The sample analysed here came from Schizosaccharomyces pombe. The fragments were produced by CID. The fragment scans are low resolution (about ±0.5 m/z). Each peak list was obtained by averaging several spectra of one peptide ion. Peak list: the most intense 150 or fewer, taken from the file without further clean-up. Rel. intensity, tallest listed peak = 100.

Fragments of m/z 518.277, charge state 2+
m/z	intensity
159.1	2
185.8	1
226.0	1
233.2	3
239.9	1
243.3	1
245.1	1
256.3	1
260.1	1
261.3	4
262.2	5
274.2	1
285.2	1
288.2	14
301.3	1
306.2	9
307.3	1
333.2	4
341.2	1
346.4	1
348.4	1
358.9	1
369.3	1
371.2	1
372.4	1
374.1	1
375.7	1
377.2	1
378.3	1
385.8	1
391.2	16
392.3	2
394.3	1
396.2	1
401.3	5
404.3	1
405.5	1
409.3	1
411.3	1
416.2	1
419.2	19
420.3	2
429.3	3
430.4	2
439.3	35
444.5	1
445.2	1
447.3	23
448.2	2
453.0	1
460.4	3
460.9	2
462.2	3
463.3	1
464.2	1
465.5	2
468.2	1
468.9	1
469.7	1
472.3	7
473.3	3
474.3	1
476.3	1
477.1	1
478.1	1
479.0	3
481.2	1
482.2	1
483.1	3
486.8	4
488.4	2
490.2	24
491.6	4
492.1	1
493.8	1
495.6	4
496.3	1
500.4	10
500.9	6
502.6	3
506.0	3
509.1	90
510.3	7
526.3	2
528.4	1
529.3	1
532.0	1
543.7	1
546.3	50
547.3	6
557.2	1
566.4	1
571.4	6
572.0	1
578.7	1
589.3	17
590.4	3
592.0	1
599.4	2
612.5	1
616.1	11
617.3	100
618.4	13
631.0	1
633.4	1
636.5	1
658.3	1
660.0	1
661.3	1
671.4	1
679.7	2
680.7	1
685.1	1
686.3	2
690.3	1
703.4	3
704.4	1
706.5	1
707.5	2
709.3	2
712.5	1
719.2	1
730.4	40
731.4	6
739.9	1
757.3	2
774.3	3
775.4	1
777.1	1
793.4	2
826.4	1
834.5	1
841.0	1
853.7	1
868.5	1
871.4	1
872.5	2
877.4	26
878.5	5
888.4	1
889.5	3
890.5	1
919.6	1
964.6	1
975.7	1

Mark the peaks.
y2 (262.2); y3 (333.2); y4 (447.3); y5 (546.3); y6 (617.3); y7 (730.4); y8 (877.4); y8^2+ (439.3); b3 (306.2); b4 (419.2); b5 (490.2); b6 (589.3); b7 (703.4); b8 (774.3); b9 (889.5); b3-H2O (288.2); b4-H2O (401.3); b5-H2O (472.3); b6-H2O (571.4); b7-NH3 (686.3); a4 (391.2); prec-H2O^2+ (509.1); b4 isotope (420.3); y4 isotope (448.2); b5-H2O isotope (473.3); y5 isotope (547.3); b6 isotope (590.4); y6 isotope (618.4); b7 isotope (704.4); y7 isotope (731.4); b8 isotope (775.4); y8 isotope (878.5); b9 isotope (890.5)

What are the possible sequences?
ASFIAVNADK (confident)

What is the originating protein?
Thioredoxin-2, mitochondrial (trx2, O94504), residues 79 to 88.

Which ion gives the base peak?
m/z 617.3 = y6; the last 6 residues (AVNADK), charge 1+.

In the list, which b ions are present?
b3, b4, b5, b6, b7, b8 and b9.